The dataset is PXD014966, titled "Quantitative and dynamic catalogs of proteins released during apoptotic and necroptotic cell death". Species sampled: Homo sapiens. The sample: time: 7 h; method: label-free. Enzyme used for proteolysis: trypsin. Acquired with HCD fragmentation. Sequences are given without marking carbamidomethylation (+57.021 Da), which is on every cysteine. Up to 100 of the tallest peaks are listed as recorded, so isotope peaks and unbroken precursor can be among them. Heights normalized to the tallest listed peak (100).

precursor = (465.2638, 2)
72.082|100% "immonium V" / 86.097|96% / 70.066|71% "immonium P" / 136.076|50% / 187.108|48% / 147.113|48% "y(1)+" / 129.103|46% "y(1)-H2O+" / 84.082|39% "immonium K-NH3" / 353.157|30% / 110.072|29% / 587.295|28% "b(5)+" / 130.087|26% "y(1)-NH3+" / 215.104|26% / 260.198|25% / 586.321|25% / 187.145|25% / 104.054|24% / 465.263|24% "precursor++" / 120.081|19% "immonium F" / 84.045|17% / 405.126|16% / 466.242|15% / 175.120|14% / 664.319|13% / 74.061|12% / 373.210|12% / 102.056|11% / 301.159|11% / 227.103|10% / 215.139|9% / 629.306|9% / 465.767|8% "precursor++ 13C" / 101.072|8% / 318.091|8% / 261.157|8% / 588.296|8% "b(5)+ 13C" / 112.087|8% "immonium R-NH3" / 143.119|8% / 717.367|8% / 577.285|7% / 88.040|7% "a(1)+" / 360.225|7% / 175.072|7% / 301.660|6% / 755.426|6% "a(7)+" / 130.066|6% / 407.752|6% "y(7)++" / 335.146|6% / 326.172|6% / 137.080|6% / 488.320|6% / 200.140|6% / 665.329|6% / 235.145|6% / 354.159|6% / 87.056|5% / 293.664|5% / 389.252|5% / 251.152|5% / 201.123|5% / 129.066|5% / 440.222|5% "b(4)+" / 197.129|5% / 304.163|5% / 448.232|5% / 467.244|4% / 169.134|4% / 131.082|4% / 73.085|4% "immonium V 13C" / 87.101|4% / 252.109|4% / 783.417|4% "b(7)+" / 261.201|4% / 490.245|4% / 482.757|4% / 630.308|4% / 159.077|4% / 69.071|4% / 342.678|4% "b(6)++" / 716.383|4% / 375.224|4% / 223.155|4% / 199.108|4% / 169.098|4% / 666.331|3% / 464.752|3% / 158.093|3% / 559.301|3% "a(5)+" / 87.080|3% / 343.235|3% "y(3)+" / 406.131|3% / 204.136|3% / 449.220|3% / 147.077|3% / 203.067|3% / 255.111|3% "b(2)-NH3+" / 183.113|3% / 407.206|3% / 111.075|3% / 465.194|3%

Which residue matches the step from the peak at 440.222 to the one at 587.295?
The residue mass of phenylalanine (F) is 147.068, which matches the gap of 147.073.

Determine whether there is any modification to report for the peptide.
No.

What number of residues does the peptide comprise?
The peptide has 8 residues.

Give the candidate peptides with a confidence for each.
  DRPAFPVK	good
Further peaks fit a co-eluting peptide: TNHIYVSSDDIK/3 at m/z 464.56, with 260.198 = y(2)+; 353.157 = b(3)+; 375.224 = y(3)+; 466.242 = b(4)+; 577.285 = y(5)+; 629.306 = b(5)+; 664.319 = y(6)+